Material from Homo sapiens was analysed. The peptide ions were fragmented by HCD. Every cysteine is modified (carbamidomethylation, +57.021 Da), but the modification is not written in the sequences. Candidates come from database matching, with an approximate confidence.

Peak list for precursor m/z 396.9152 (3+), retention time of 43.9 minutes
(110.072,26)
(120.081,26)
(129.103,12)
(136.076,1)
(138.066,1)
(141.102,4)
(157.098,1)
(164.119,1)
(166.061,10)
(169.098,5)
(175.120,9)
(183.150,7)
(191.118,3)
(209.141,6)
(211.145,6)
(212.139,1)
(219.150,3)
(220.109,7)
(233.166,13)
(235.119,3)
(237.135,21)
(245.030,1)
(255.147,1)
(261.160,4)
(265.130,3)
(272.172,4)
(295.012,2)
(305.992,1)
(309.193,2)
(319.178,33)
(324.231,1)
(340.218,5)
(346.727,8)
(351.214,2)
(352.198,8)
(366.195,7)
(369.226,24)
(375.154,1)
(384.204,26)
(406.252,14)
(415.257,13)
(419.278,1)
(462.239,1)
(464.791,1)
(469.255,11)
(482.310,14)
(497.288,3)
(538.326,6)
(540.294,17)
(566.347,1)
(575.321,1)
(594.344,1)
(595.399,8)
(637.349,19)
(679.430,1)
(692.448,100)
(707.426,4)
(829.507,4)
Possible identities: {"LFVHPLLPPR": "99%"}
Modifications: none | Precursor error: +4.9 ppm | Bonds covered: 9 of 9 | Taxon: Homo sapiens | Neutral mass: 1187.724 Da | Order taken from the database: none
Fragment assignments:
(110.072,26) "imm(H)"
(120.081,26) "imm(F)"
(129.103,12) "unknown"
(136.076,1) "unknown"
(138.066,1) "unknown"
(141.102,4) "unknown"
(157.098,1) "unknown"
(164.119,1) "unknown"
(166.061,10) "unknown"
(169.098,5) "unknown"
(175.120,9) "y1+"
(183.150,7) "PL-CO internal"
(191.118,3) "unknown"
(209.141,6) "VH-CO internal"
(211.145,6) "PL internal"
(212.139,1) "unknown"
(219.150,3) "unknown"
(220.109,7) "unknown"
(233.166,13) "a2+"
(235.119,3) "HP internal"
(237.135,21) "VH internal"
(245.030,1) "unknown"
(255.147,1) "y2-NH3+"
(261.160,4) "b2+"
(265.130,3) "unknown"
(272.172,4) "y2+"
(295.012,2) "unknown"
(305.992,1) "unknown"
(309.193,2) "unknown"
(319.178,33) "unknown"
(324.231,1) "PLL internal"
(340.218,5) "unknown"
(346.727,8) "y6++"
(351.214,2) "y3-H2O+"
(352.198,8) "y3-NH3+"
(366.195,7) "unknown"
(369.226,24) "y3+"
(375.154,1) "unknown"
(384.204,26) "FVH internal"
(406.252,14) "unknown"
(415.257,13) "y7++"
(419.278,1) "unknown"
(462.239,1) "unknown"
(464.791,1) "y8++"
(469.255,11) "unknown"
(482.310,14) "y4+"
(497.288,3) "b4+"
(538.326,6) "y9++"
(540.294,17) "unknown"
(566.347,1) "a5+"
(575.321,1) "unknown"
(594.344,1) "b5+"
(595.399,8) "y5+"
(637.349,19) "unknown"
(679.430,1) "a6+"
(692.448,100) "y6+"
(707.426,4) "b6+"
(829.507,4) "y7+"